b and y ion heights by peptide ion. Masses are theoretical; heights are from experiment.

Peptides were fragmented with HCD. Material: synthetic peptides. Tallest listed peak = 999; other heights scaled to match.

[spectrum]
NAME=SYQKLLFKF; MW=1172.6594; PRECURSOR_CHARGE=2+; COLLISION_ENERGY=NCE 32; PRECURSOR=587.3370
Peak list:
166.086 999 y1
251.103 387 b2
294.181 814 y2
379.161 519 b3
441.250 414 y3
733.424 573 b6
880.493 532 b7
923.571 694 y7

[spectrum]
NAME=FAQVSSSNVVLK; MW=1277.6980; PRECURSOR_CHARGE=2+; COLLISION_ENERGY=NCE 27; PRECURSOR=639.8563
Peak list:
147.113 88 y1
219.113 252 b2
260.197 125 y2
347.171 782 b3
359.265 107 y3
373.724 5 y7²⁺
417.240 48 y8²⁺
446.240 157 b4
458.334 28 y4
466.774 5 y9²⁺
530.803 147 y10²⁺
533.272 42 b5
566.322 25 y11²⁺
572.377 45 y5
620.304 7 b6
659.409 130 y6
707.336 2 b7
746.441 274 y7
821.379 5 b8
833.473 999 y8
920.447 20 b9
932.541 517 y9
1019.516 10 b10
1060.600 102 y10
1131.637 26 y11

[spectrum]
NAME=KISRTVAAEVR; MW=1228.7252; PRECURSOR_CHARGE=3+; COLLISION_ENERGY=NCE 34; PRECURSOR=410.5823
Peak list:
175.119 218 y1
242.186 10 b2
243.163 4 b4²⁺
274.187 105 y2
403.230 45 y3
414.259 5 b8²⁺
451.264 16 y8²⁺
474.267 87 y4
478.780 4 b9²⁺
494.780 517 y9²⁺
545.304 107 y5
551.322 999 y10²⁺
644.373 27 y6
745.420 36 y7

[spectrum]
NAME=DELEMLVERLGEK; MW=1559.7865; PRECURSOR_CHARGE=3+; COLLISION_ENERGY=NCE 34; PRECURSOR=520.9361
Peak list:
147.113 238 y1
245.077 979 b2
276.155 31 y2
301.685 11 y5²⁺
333.177 56 y3
358.161 99 b3
366.206 48 y6²⁺
415.740 204 y7²⁺
446.261 37 y4
472.282 388 y8²⁺
487.203 23 b4
537.802 762 y9²⁺
602.324 911 y10²⁺
658.866 999 y11²⁺
723.387 71 y12²⁺
731.405 267 y6
830.473 338 y7
943.557 222 y8
1074.598 128 y9
1203.640 22 y10